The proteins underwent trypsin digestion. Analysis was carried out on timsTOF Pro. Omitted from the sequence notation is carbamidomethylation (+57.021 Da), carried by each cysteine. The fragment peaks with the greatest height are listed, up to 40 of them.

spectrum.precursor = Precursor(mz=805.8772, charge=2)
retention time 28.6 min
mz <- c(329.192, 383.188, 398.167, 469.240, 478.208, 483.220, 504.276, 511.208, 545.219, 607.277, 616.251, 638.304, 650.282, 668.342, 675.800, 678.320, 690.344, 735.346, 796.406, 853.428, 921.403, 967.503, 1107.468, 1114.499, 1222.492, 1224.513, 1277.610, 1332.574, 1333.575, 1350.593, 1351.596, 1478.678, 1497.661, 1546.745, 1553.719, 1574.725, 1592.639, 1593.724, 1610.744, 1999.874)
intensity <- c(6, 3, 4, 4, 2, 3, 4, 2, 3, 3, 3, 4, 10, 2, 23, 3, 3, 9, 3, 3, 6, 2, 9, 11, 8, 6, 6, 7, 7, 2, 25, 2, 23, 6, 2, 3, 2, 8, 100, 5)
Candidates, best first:
#1 IFKDGEDAGAYDGPR (near certain)
Formula: C70H103N19O25; Intensity explained: 63%; Bonds covered: 9 of 14; Observed mass: 1609.740 Da; Stretches of unproven order: G5-E6, D7-A8, Y11-D12, G13-R15
Interpreted peaks: y3 329.192, b4 504.276, y5 607.277, y13^2 675.800, y6 678.320, b6 690.344, y7 735.346, y9 921.403, y11 1107.468, y12 1222.492, y13-18 1332.574, y13-17 1333.575, y13 1350.593, y14 1497.661, precursor 1610.744